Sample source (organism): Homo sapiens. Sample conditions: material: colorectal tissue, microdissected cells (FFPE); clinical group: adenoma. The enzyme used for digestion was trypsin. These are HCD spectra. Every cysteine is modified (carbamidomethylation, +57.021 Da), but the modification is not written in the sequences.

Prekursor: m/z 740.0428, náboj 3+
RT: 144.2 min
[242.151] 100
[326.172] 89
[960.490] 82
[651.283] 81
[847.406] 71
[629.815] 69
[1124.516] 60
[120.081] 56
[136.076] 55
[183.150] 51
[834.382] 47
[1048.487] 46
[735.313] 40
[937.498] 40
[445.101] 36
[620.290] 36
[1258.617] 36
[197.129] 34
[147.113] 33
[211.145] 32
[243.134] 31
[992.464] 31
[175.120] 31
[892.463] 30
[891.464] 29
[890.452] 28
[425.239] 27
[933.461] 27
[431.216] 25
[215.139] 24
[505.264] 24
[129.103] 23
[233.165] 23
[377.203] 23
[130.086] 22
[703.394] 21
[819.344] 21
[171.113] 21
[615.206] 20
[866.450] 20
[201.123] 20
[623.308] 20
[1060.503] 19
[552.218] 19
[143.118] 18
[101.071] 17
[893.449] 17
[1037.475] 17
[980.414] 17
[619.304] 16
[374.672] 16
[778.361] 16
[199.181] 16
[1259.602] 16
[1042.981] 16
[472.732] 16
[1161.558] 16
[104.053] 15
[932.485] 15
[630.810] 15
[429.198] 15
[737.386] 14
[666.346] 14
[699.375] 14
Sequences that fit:
1. GNQHDVPVIPLDVVDN[+0.9840]QTEK, 0.90
2. GNQHDVPVIPLDVVDNQ[+0.9840]TEK, 0.05
Same sequence; the site is what is uncertain.
Mods: deamidation on N16
Molecular formula: C95H152N26O35
Calculated mass: 2217.0913 Da
Precursor mass error: +6.9 ppm
Matched intensity: 45%
Bond coverage: 15 of 19
Source protein: Caspase-6 (CASP6, P55212)
Protein positions: 165-184
Observed mass: 2217.107 Da
Peak assignments under the best match:
* 147.113 = y1+
* 377.203 = y3+
* 505.264 = y4+
* 620.290 = y5+
* 735.313 = y6+
* 834.382 = y7+
* 933.461 = y8+
* 1048.487 = y9+
* 1161.558 = y10+
* 1258.617 = y11+
* 629.815 = y11++
* 891.464 = y16++
* 552.218 = b5+
* 651.283 = b6+
* 374.672 = b7++
* 847.406 = b8+
* 960.490 = b9+
* 129.103 = y1-H2O+
* 130.086 = y1-NH3+
* 326.172 = internal-PLD
* 425.239 = internal-PLDV
* 429.198 = internal-DVVD
* 101.071 = Q immonium